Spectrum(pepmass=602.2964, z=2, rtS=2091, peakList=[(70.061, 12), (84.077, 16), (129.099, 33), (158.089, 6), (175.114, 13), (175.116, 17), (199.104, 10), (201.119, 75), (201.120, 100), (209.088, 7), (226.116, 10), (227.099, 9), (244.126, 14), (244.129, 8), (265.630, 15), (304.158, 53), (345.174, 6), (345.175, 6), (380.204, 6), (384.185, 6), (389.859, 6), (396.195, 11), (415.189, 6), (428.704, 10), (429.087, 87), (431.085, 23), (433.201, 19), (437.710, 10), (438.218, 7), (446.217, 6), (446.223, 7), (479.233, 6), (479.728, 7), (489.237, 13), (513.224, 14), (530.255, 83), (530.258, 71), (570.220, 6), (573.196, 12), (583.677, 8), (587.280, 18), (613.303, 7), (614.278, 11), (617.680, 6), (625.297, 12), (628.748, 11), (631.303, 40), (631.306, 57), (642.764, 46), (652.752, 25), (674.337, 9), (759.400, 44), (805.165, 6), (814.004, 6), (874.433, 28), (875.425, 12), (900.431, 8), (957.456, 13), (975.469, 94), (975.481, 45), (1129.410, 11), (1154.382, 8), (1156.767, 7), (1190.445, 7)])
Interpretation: DLTDKTPEER (high)
Elemental formula: C49H82N14O21
Intensity explained: 45%
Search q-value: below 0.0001
Species: Cuniculiplasma divulgatum
Observed mass: 1202.578 Da
Order not fixed by the main ion series: D1-L2
Fragment ions: [(175.116, "y(1)"), (304.158, "y(2)"), (433.201, "y(3)"), (530.258, "y(4)"), (631.306, "y(5)"), (759.400, "y(6)"), (380.204, "y(6)^2"), (874.433, "y(7)"), (437.710, "y(7)^2"), (975.469, "y(8)"), (674.337, "b(6)"), (900.431, "b(8)"), (415.189, "y(3)-H2O"), (513.224, "y(4)-NH3"), (613.303, "y(5)-H2O"), (614.278, "y(5)-NH3"), (428.704, "y(7)-H2O^2"), (957.456, "y(8)-H2O"), (479.233, "y(8)-H2O^2"), (479.728, "y(8)-NH3^2"), (201.120, "a(2)"), (244.129, "int(DK)"), (345.175, "int(TDK)"), (446.223, "int(TDKT)")]

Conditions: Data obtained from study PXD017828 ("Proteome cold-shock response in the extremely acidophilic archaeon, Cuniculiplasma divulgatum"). Taxonomy: Cuniculiplasma divulgatum. The sample: strain: S5 (JCM 30642T); material: cells; medium: modified DSMZ medium 88. Protein digestion was performed with trypsin.